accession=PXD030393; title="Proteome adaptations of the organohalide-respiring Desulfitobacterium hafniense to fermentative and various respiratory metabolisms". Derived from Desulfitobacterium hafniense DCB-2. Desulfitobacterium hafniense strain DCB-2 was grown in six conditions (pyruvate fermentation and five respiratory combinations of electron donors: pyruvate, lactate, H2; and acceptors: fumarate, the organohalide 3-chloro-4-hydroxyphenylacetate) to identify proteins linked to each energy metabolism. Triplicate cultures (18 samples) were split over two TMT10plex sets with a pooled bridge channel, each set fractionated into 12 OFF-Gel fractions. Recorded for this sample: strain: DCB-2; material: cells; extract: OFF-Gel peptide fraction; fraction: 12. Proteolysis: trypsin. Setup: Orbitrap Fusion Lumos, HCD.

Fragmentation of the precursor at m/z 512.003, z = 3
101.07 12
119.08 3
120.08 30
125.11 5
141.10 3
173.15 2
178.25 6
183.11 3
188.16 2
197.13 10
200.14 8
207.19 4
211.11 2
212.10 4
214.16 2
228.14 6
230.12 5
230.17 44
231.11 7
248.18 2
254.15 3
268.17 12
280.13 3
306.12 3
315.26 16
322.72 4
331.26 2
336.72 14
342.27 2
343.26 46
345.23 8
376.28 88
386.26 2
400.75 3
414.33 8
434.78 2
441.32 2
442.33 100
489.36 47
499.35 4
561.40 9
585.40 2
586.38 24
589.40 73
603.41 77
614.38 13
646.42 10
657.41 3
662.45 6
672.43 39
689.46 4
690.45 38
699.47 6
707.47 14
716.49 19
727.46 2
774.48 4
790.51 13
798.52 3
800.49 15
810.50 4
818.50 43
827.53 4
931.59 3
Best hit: [+229.1629]-IVFTQINLK[+229.1629] - 99%
Calculated monoisotopic mass: 1532.9696 Da
Intensity explained: 82%
Bond coverage: 8 of 8
Source protein: Uncharacterized protein (Dhaf_3807, B8FRR3)
What each peak is: y1 (376.28) | y2 (489.36) | y3 (603.41) | y4 (716.49) | b1 (343.26) | b2 (442.33) | b3 (589.40) | b4 (690.45) | b5 (818.50) | b6 (931.59) | y3-H2O (585.40) | y3-NH3 (586.38) | y4-NH3 (699.47) | y5-NH3 (827.53) | b4-H2O (672.43) | b5-H2O (800.49) | a1 (315.26) | a2 (414.33) | a3 (561.40) | a4 (662.45) | a5 (790.51) | internal-IN-CO (200.14) | internal-TQ-H2O (212.10) | internal-IN (228.14) | internal-TQ (230.12) | immonium Q (101.07) | immonium F (120.08) | whole tag (230.17)